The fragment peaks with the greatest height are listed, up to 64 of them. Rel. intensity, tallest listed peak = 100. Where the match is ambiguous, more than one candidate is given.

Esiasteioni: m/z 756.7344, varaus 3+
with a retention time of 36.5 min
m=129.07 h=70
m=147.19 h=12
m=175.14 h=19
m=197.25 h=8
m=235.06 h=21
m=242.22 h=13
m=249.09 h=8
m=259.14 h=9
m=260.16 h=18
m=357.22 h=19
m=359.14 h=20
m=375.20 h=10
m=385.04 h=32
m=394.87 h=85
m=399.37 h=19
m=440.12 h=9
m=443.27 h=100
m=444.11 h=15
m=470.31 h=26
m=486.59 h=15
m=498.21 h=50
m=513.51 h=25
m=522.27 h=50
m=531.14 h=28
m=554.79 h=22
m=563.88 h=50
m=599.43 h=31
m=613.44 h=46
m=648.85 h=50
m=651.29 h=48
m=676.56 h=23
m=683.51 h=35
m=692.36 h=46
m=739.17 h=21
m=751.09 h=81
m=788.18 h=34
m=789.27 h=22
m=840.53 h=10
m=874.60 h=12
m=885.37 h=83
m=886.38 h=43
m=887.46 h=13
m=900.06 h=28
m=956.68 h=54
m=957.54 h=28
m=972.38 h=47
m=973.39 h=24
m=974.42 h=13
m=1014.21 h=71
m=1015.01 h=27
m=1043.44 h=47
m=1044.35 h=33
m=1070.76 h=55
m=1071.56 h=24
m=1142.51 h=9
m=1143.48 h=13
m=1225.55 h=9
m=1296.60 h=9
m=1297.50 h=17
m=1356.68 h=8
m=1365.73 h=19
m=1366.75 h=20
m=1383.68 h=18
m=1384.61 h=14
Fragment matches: 175.14 (y1+); 375.20 (y3+); 522.27 (y4+); 651.29 (y5+); 788.18 (y6+); 394.87 (y6++); 885.37 (y7+); 443.27 (y7++); 972.38 (y8+); 486.59 (y8++); 1043.44 (y9+); 1142.51 (y10+); 900.06 (y15++); 956.68 (y16++); 1014.21 (y17++); 676.56 (y17+++); 1070.76 (y18++); 242.22 (b2+); 357.22 (b3+); 470.31 (b4+); 440.12 (b7++); 563.88 (b9++); 1225.55 (b10+); 613.44 (b10++); 1296.60 (b11+); 648.85 (b11++); 1383.68 (b12+); 692.36 (b12++); 259.14 (y2-NH3+); 683.51 (b12-H2O++); 554.79 (b9-H2O++ or y14+++); 789.27 (y6+ iso1); 886.38 (y7+ iso1); 973.39 (y8+ iso1); 1044.35 (y9+ iso1); 1384.61 (b12+ iso1)
Rank 1: KLDLHRDFTVASPHEFVTR
Conf.: near certain, 99%
Modified residues: none
Formula: C102H158N30O29
Monoisotopic mass: 2267.1811 Da
Mass error: +0.1 ppm
Matched intensity: 66%
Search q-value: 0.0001
Species: Xenopus laevis

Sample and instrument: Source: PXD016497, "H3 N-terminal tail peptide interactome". Origin (species): Xenopus laevis. Conditions of this sample: material: egg extract; extract: biotinylated H3.3 N-terminal tail peptide pull-down, streptavidin beads. Proteins were subjected to digestion with trypsin. Fragmentation by HCD; spectra measured on Orbitrap Fusion. Expect fragment mass errors of up to 0.5 m/z.